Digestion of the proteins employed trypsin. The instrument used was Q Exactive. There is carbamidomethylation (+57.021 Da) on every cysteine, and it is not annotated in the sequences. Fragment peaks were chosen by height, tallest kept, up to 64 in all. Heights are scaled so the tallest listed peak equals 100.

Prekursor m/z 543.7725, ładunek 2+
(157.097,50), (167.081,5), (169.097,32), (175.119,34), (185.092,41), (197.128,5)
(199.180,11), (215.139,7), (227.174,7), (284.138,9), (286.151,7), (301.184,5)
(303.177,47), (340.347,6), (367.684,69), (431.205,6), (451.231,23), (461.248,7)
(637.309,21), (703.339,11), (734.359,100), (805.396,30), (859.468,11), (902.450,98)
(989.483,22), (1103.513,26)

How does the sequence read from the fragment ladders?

In neutral form, the 2+ precursor at m/z 543.7725 has a mass of 1085.530 Da.

y-ion series, C-terminus onward, starting at 19.018 (water plus a proton):
y1 175.119: +156.101 = R
y3 451.231: +276.112 = a mass that would fit E + F
y4 637.309: +186.078 = W
y5 734.359: +97.050 = P
y6 805.396: +71.037 = A
y7 902.450: +97.054 = P
y8 989.483: +87.033 = S
Spacing between the final y ion and MH+: 97.05 = P

Sequence with mass gaps: PSPAPW[276.112 Da]R.

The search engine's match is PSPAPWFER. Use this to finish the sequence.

276.112 Da is FE, whose residues add up to 276.111.
The peptide's calculated mass is 1085.529 Da.

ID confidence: 0.99
Identified fragments: a2 (157.10), b2-H2O (167.08), internal PA (169.10), y1 (175.12), b2 (185.09), internal PW (284.14), y2-H2O (286.15), y5++ (367.68), internal PWF (431.21), y3 (451.23), y4 (637.31), y5 (734.36), y6 (805.40), y7 (902.45), y8 (989.48)